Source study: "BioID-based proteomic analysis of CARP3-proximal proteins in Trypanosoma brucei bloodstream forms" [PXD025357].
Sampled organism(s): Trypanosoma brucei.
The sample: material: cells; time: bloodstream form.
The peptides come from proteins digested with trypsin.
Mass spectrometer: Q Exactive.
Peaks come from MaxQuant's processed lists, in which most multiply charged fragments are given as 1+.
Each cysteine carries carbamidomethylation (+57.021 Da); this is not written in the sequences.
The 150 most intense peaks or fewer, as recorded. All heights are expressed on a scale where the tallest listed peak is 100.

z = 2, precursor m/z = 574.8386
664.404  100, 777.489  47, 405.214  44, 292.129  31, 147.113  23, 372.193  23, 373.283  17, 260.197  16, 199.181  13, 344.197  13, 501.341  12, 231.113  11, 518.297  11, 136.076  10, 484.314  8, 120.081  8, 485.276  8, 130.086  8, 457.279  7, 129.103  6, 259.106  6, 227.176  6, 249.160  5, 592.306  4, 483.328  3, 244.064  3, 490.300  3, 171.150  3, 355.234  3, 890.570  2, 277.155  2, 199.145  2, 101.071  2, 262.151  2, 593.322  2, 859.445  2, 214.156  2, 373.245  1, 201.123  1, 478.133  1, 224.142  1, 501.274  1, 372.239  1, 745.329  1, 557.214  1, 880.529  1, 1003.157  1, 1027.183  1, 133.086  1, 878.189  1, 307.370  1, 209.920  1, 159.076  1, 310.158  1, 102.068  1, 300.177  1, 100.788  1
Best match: [Gln->pyro-Glu]-QFIIYQLLK
Reliability: very strong
Mods: cyclisation to pyroglutamate on the N-terminus | Elemental formula: C58H89N11O13 | Precursor error: -1.3 ppm | Backbone bonds with an ion: 7 of 8 | Species: Trypanosoma brucei | Neutral mass: 1147.663 Da | Residues the ladder does not order: Q1-F2
Matched peaks:
  147.113 y1
  260.197 y2
  373.283 y3
  501.341 y4
  664.404 y5
  777.489 y6
  890.570 y7
  259.106 b2
  372.193 b3
  485.276 b4
  129.103 y1-H2O
  130.086 y1-NH3
  483.328 y4-H2O
  484.314 y4-NH3
  231.113 a2
  344.197 a3
  457.279 a4
  199.181 int. II-CO
  227.176 int. II
  249.160 int. IY-CO
  277.155 int. IY
  292.129 int. YQ
  355.234 int. QLL
  405.214 int. IYQ
  518.297 int. IIYQ
  101.071 imm(Q)
  120.081 imm(F)
  136.076 imm(Y)